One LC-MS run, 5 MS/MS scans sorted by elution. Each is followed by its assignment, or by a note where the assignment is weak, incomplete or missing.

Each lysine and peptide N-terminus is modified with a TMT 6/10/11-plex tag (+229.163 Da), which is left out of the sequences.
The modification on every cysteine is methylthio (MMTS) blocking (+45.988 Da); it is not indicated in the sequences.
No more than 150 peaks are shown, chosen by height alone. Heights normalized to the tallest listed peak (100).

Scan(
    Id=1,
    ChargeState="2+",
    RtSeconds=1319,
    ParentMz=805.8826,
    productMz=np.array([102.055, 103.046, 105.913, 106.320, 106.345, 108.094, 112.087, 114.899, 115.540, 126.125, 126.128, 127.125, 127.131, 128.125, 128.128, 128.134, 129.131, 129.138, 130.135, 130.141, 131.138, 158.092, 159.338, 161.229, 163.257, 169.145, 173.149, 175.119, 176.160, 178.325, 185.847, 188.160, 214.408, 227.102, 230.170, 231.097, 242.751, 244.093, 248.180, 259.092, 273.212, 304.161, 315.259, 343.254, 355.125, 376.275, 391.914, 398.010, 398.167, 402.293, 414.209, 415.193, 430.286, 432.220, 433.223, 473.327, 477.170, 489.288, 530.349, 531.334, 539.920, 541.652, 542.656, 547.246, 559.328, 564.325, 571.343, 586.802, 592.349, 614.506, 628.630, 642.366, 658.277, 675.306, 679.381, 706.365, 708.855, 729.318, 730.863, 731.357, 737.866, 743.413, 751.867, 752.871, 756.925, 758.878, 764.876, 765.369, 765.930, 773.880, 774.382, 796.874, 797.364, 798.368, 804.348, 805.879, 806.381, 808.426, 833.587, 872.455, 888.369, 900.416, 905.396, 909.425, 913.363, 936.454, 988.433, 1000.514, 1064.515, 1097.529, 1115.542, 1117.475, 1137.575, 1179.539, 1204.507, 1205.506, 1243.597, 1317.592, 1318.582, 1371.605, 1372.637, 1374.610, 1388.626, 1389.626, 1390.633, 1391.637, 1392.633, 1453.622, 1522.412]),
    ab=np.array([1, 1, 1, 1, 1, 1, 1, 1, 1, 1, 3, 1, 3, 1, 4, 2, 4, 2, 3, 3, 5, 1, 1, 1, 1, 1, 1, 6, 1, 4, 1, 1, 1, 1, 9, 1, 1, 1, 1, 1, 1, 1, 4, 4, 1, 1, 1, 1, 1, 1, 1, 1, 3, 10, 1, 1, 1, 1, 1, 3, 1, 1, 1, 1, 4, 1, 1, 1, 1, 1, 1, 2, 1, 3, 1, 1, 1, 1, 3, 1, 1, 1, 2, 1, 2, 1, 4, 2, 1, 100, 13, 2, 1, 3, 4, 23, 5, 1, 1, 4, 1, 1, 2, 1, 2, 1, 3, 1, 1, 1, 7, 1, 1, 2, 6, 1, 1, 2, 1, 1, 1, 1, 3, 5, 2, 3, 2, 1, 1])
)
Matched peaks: y1+ +R at 175.119; y2+ +Q[Deamidated] at 304.161; y3+ +Q at 432.220; y4+ +D at 547.246; y5+ +Q at 675.306; y7+ +TE at 905.396; b1+ +L at 343.254; b2+ +S at 430.286; b3+ +E at 559.328; b4+ +M[Oxidation] at 706.365; b6+ +TE at 936.454; b7+ +Q at 1064.515; b8+ +D at 1179.539; y1-NH3+ at 158.092; y3-H2O+ at 414.209; y3-NH3+ at 415.193; y5-NH3+ at 658.277; y7-NH3+ at 888.369; y8-CH4SO+ at 988.433; y9-CH4SO+ at 1117.475; y10-CH4SO+ at 1204.507; b4-CH4SO+ at 642.366; b5-CH4SO+ at 743.413; b6-CH4SO+ at 872.455; b7-CH4SO+ at 1000.514; b8-CH4SO+ at 1115.542; b9-CH4SO+ at 1243.597; b10-CH4SO+ at 1372.637; a1+ at 315.259; a2+ at 402.293; a3+ at 531.334; parent-CH4SO++ at 773.880; parent-H2O++ at 796.874; parent-NH3++ at 797.364; parent++ at 805.879; imm E at 102.055; imm R-NH3 at 112.087; cleaved tag at 230.170; tag reporter at 126.125; tag reporter at 126.128; tag reporter at 127.125; tag reporter at 127.131; tag reporter at 128.125; tag reporter at 128.128; tag reporter at 128.134; tag reporter at 129.131; tag reporter at 129.138; tag reporter at 130.135; tag reporter at 130.141; tag reporter at 131.138; y3+ 13C at 433.223; parent-CH4SO++ 13C at 774.382; parent++ 13C at 806.381; y10-CH4SO+ 13C at 1205.506
Peptide: LSEM[Oxidation]TEQDQQ[Deamidated]R (low, 50%); alternatively LSEM[Oxidation]TEQDQ[Deamidated]QR (low, 45%)
Species: Mus musculus

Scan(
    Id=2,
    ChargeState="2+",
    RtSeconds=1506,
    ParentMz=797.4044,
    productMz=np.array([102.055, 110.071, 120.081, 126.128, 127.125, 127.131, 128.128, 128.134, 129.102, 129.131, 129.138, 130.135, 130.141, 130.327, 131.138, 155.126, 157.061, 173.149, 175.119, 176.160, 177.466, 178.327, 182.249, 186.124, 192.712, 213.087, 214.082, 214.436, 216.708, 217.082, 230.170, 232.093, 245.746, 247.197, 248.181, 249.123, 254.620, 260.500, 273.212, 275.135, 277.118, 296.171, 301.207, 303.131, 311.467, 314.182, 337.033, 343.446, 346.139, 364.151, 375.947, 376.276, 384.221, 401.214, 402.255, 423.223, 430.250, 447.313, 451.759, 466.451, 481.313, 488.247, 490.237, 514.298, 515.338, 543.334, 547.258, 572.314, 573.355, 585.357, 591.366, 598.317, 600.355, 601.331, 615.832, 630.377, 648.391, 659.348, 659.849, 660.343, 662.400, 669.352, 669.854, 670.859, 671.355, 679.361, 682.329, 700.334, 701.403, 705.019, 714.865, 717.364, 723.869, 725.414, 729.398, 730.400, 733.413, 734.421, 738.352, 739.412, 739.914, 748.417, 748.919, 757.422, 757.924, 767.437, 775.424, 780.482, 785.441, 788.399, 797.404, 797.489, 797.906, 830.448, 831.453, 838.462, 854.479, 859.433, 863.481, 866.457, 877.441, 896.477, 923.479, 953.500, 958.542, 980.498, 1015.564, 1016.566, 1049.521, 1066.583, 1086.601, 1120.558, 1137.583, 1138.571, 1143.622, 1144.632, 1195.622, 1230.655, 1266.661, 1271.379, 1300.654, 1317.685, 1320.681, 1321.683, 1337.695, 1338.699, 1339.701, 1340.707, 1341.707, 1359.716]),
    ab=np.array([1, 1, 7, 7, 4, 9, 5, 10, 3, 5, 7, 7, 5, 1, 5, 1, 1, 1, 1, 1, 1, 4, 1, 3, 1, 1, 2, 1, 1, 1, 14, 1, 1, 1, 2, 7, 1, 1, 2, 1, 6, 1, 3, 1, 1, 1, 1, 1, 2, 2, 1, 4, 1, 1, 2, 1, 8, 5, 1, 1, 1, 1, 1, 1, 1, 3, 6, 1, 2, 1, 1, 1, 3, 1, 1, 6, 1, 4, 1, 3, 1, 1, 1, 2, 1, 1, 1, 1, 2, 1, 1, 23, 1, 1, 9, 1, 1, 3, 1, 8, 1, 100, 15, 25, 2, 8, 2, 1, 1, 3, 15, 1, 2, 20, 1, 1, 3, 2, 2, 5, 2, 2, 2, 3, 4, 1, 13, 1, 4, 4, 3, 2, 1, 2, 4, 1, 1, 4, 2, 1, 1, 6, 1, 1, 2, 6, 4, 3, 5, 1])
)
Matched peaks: y1+ +K at 376.276; y2+ +A at 447.313; b1+ +A at 301.207; b2+ +E at 430.250; b3+ +L at 543.334; b4+ +G at 600.355; b5+ +E at 729.398; b6+ +H at 866.457; b7+ +G at 923.479; b8+ +G at 980.498; y4-H3PO4+ at 573.355; y5-H3PO4+ at 630.377; y6-H3PO4+ at 767.437; y6-H3PO4++ at 384.221; y7-H3PO4+ at 896.477; y8-H3PO4+ at 953.500; y9-H3PO4+ at 1066.583; y10-H3PO4+ at 1195.622; y10-H3PO4++ at 598.317; b9-H3PO4+ at 1049.521; b10-H3PO4+ at 1120.558; a1+ at 273.212; a2+ at 402.255; a3+ at 515.338; a5+ at 701.403; a6+ at 838.462; parent-H3PO4++ at 748.417; parent-H2O++ at 788.399; parent++ at 797.404; imm E at 102.055; imm H at 110.071; cleaved tag at 230.170; tag reporter at 126.128; tag reporter at 127.125; tag reporter at 127.131; tag reporter at 128.128; tag reporter at 128.134; tag reporter at 129.131; tag reporter at 129.138; tag reporter at 130.135; tag reporter at 130.141; tag reporter at 131.138; b5+ 13C at 730.400; parent-H3PO4++ 13C at 748.919; parent++ 13C at 797.906
Peptide: AELGEHGGS[Phospho]AK (high, 99%)
Mass error: -1.4 ppm
Matched intensity: 54%
Cleavages seen: 10 of 10
Residues the ladder does not order: none

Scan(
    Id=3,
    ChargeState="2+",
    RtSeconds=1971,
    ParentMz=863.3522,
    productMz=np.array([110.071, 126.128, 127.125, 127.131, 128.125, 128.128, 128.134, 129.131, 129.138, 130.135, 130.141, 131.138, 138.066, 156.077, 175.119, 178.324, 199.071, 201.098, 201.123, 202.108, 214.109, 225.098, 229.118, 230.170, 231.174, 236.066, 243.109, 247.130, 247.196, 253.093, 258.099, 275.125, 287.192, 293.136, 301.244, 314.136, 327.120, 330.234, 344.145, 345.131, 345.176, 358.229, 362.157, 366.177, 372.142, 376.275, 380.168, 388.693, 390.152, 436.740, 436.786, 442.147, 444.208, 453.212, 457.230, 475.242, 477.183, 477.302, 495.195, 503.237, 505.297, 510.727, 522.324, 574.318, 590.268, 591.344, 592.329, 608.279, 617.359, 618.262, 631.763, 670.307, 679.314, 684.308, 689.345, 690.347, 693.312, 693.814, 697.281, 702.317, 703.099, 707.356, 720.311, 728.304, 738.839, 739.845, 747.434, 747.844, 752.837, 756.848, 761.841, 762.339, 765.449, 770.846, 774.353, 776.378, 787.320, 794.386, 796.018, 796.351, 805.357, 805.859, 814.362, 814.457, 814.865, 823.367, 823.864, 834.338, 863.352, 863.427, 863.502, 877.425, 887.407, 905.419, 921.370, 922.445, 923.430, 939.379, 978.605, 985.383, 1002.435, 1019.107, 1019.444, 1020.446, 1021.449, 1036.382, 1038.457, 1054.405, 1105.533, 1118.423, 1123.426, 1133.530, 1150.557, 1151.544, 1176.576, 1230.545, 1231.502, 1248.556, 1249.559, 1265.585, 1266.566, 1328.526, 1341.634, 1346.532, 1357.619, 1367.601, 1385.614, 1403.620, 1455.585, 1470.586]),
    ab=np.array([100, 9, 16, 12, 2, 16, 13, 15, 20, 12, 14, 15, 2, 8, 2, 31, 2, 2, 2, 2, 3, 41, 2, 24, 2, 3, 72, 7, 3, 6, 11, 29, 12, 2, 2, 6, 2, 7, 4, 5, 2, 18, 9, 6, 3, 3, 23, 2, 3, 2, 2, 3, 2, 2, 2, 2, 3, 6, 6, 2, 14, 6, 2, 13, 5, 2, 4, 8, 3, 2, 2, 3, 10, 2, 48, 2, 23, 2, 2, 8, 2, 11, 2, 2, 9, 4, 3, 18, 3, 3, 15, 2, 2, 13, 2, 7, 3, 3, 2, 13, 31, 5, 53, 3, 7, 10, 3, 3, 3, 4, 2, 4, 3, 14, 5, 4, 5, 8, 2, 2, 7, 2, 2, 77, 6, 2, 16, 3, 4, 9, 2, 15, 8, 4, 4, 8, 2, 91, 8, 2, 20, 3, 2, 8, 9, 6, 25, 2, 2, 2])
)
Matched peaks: y2+ +HS at 243.109; y3+ +H at 380.168; y4+ +D at 495.195; y5+ +I at 608.279; y6++ +D at 362.157; y8+ +SE at 939.379; y9+ +D at 1054.405; b1+ +G at 287.192; b2+ +A at 358.229; b3+ +F at 505.297; b5+ +S[Phospho]D at 787.320; b8+ +SED at 1118.423; b9+ +I at 1231.502; b10+ +D at 1346.532; y2-H2O+ at 225.098; y4-H2O+ at 477.183; y5-H2O+ at 590.268; y7-H2O+ at 834.338; y8-H2O+ at 921.370; y10-H3PO4+ at 1123.426; b4-H3PO4+ at 574.318; b5-H3PO4+ at 689.345; b6-H3PO4+ at 776.378; b7-H3PO4+ at 905.419; b7-H2O+ at 985.383; b8-H3PO4+ at 1020.446; b9-H3PO4+ at 1133.530; b10-H3PO4+ at 1248.556; b10-H2O+ at 1328.526; b11-H3PO4+ at 1385.614; b11-H3PO4++ at 693.312; b12-H3PO4++ at 761.841; a2+ at 330.234; a3+ at 477.302; parent-H3PO4++ at 814.362; parent++ at 863.352; internal DI-CO at 201.123; internal DI at 229.118; internal HH-CO at 247.130; internal DH at 253.093; internal HH at 275.125; internal DID at 344.145; internal IDH at 366.177; internal DHH at 390.152; internal IDHH at 503.237; imm H at 110.071; cleaved tag at 230.170; tag reporter at 126.128; tag reporter at 127.125; tag reporter at 127.131; tag reporter at 128.125; tag reporter at 128.128; tag reporter at 128.134; tag reporter at 129.131; tag reporter at 129.138; tag reporter at 130.135; tag reporter at 130.141; tag reporter at 131.138; cleaved tag 13C at 231.174; b5-H3PO4+ 13C at 690.347; b11-H3PO4++ 13C at 693.814; b12-H3PO4++ 13C at 762.339; parent-H3PO4++ 13C at 814.865; b8-H3PO4+ 13C at 1021.449; b10-H3PO4+ 13C at 1249.559
Peptide: GAFS[Phospho]DSEDIDHHS (fairly high, 95%)
Mass error: +0.9 ppm
Matched intensity: 70%
Cleavages seen: 10 of 12
Species: Mus musculus
Residues the ladder does not order: S6-E7, H12-S13

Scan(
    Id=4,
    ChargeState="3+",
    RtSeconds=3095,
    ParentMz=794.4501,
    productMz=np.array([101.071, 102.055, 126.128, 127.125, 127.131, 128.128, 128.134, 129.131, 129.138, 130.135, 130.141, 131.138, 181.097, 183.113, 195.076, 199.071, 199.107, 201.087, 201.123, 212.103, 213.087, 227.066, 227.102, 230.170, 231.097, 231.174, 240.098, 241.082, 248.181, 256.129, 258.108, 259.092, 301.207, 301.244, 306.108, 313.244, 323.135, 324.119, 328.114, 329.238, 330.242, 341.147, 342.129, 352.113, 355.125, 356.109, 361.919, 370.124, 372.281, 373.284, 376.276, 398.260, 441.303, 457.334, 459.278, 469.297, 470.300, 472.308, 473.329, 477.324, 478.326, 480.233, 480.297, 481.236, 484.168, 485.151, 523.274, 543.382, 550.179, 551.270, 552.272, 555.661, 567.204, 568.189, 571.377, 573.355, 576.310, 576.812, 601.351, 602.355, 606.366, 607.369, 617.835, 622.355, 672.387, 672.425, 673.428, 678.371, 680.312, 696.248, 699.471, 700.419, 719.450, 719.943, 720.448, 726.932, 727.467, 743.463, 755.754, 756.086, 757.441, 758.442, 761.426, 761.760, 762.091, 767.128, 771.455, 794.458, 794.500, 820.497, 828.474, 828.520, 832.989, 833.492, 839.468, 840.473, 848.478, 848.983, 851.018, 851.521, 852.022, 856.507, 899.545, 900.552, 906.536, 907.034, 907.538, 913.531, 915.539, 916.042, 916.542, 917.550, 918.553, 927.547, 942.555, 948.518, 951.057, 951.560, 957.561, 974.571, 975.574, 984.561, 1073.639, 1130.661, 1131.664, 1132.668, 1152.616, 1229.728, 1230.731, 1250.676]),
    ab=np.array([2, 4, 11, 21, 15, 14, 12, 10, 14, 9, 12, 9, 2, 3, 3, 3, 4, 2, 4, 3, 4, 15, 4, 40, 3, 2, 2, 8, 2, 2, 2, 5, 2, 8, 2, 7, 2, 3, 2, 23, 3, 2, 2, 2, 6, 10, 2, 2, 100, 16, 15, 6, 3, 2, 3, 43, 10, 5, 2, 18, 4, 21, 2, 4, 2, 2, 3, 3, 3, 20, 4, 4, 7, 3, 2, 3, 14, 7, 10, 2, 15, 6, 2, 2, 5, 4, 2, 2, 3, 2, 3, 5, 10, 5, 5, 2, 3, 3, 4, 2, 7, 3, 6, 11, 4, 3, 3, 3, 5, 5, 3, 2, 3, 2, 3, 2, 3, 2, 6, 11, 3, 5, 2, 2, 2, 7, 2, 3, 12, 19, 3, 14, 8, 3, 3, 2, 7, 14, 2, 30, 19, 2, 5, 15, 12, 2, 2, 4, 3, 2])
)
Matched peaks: y1+ +K at 376.276; y2+ +T at 477.324; y3+ +E at 606.366; y4+ +I at 719.450; y5+ +T at 820.497; y6+ +P at 917.550; y6++ at 459.278; y7+ +G at 974.571; y8+ +V at 1073.639; y9+ +G at 1130.661; y10+ +V at 1229.728; y12++ +NK at 851.018; y13++ +E at 915.539; y14++ +A at 951.057; b1+ +V at 329.238; y6-H2O+ at 899.545; y13-H2O++ at 906.536; y13-NH3++ at 907.034; a1+ at 301.244; internal GPT at 256.129; internal NKV at 571.377; internal ENK at 601.351; internal AENK at 672.387; internal ENKV at 700.419; imm E at 102.055; cleaved tag at 230.170; tag reporter at 126.128; tag reporter at 127.125; tag reporter at 127.131; tag reporter at 128.128; tag reporter at 128.134; tag reporter at 129.131; tag reporter at 129.138; tag reporter at 130.135; tag reporter at 130.141; tag reporter at 131.138; cleaved tag 13C at 231.174; b1+ 13C at 330.242; y2+ 13C at 478.326; internal ENK 13C at 602.355; y3+ 13C at 607.369; y4+ 13C at 720.448; y12++ 13C at 851.521; y12++ 13C2 at 852.022; y6-H2O+ 13C at 900.552; y13-NH3++ 13C at 907.538; y13++ 13C at 916.042; y13++ 13C2 at 916.542; y6+ 13C at 918.553; y14++ 13C at 951.560; y7+ 13C at 975.574; y9+ 13C at 1131.664; y9+ 13C2 at 1132.668; y10+ 13C at 1230.731
Peptide: VCAENKVGVGPTIETK selected as M+3 (fairly high, 95%)
Matched intensity: 49%
Cleavages seen: 14 of 15
Species: Mus musculus
Residues the ladder does not order: N5-K6

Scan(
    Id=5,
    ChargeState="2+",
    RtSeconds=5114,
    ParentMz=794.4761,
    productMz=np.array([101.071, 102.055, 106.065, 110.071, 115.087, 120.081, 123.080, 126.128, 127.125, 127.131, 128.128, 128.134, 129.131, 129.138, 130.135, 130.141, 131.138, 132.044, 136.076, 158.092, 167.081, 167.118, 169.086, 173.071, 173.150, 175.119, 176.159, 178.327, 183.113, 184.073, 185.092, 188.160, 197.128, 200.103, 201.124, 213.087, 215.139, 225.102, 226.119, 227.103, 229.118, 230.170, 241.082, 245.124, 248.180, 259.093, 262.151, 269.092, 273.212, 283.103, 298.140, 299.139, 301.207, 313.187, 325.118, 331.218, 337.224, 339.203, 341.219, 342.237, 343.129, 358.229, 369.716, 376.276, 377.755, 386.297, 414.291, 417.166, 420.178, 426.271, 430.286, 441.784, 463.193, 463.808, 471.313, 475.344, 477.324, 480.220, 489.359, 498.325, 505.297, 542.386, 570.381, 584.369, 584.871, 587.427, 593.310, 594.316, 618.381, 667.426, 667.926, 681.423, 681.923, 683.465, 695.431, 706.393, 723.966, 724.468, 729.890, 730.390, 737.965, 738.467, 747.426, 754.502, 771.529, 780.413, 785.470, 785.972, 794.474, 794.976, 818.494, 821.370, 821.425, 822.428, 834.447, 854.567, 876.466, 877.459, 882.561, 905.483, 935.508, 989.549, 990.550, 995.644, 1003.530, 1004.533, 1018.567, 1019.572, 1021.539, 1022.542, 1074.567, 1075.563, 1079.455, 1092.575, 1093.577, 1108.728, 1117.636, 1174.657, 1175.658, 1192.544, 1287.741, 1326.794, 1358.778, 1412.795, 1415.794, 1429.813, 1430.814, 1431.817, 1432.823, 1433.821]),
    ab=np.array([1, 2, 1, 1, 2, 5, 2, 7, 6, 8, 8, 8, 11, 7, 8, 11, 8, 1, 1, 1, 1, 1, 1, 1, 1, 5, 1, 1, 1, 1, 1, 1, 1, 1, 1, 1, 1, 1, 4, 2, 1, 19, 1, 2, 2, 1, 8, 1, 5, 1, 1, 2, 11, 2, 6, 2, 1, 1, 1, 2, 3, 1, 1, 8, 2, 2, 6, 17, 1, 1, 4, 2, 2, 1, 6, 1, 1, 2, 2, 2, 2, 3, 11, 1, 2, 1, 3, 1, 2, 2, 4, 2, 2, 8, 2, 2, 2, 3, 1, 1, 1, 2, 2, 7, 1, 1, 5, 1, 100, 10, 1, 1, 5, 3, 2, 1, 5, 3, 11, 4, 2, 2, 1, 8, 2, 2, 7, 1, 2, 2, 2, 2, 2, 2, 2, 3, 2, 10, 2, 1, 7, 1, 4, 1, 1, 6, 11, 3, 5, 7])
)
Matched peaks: y1+ +R at 175.119; y2+ +S at 262.151; y3+ +W[Dioxidation] at 480.220; y5+ +LI at 706.393; y6+ +Q at 834.447; y7+ +A at 905.483; y8+ +L at 1018.567; y9+ +V at 1117.636; y10+ +G at 1174.657; y11+ +L at 1287.741; b1+ +A at 301.207; b2+ +L at 414.291; b3+ +G at 471.313; b4+ +V at 570.381; b5+ +L at 683.465; b6+ +A at 754.502; b7+ +Q at 882.561; b8+ +L at 995.644; b9+ +I at 1108.728; b10+ +W[Dioxidation] at 1326.794; y1-NH3+ at 158.092; y2-NH3+ at 245.124; y3-NH3+ at 463.193; a1+ at 273.212; a2+ at 386.297; a4+ at 542.386; a7+ at 854.567; parent-H2O++ at 785.470; parent++ at 794.474; internal AQ at 200.103; internal LAQ at 313.187; internal GVLA at 341.219; internal LAQL at 426.271; imm Q at 101.071; cleaved tag at 230.170; tag reporter at 126.128; tag reporter at 127.125; tag reporter at 127.131; tag reporter at 128.128; tag reporter at 128.134; tag reporter at 129.131; tag reporter at 129.138; tag reporter at 130.135; tag reporter at 130.141; tag reporter at 131.138; parent-H2O++ 13C at 785.972; parent++ 13C at 794.976; y8+ 13C at 1019.572; y10+ 13C at 1175.658
Peptide: ALGVLAQLIW[Dioxidation]SR (fairly high, 90%)
Mass error: +1.8 ppm
Matched intensity: 62%
Cleavages seen: 11 of 11
Species: Mus musculus
Residues the ladder does not order: none

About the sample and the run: The sample was sourced from Mus musculus. Sample details: strain: C57BL/6J; material: quadriceps muscle; extract: TiO2 phosphopeptide enrichment (acetyl-lysine flow-through); sex: male; mixed groups: young, aged, aged + Corylin, pooled reference. Enzyme: trypsin. The mass spectrometer was Orbitrap Fusion Lumos.